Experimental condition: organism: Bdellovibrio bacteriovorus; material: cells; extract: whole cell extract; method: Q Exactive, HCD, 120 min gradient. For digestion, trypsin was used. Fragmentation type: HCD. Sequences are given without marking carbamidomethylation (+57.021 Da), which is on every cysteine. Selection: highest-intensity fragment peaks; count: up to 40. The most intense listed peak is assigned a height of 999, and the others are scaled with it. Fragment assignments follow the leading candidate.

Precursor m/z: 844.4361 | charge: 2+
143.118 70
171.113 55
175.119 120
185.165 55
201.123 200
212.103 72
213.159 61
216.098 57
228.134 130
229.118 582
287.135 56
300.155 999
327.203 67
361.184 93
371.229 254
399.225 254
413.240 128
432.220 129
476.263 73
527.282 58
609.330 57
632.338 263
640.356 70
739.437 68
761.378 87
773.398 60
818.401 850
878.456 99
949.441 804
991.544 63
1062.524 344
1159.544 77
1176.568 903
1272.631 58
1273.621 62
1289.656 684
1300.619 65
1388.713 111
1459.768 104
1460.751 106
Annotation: 175.119: y(1)+ +R; 361.184: y(3)+ +GE; 432.220: y(4)+ +A; 632.338: y(6)+ +SI; 761.378: y(7)+ +E; 818.401: y(8)+ +G; 949.441: y(9)+ +M; 1062.524: y(10)+ +L; 1176.568: y(11)+ +N; 1289.656: y(12)+ +I; 1388.713: y(13)+ +V; 1459.768: y(14)+ +A; 229.118: b(2)+ +VE; 300.155: b(3)+ +A; 399.225: b(4)+ +V; 739.437: b(7)+ +INL; 287.135: y(2)-NH3+; 1159.544: y(11)-NH3+; 1272.631: y(12)-NH3+; 609.330: b(6)-NH3+; 201.123: a(2)+; 371.229: a(4)+; 143.118: int. AV-CO; 171.113: int. AV; 185.165: int. VI-CO; 213.159: int. VI; 228.134: int. IN; 327.203: int. VIN; 413.240: int. EAVI
Proposed sequence: VEAVINLMGESIAGER
Confidence: almost certain
Mods: none; Monoisotopic mass: 1686.8611 Da; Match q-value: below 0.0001; Protein: Cell division inhibitor SULA (sulA, Q6ML18); Species: Bdellovibrio bacteriovorus; Neutral mass: 1686.858 Da; Stretches of unproven order: V1-E2, S11-I12, G14-E15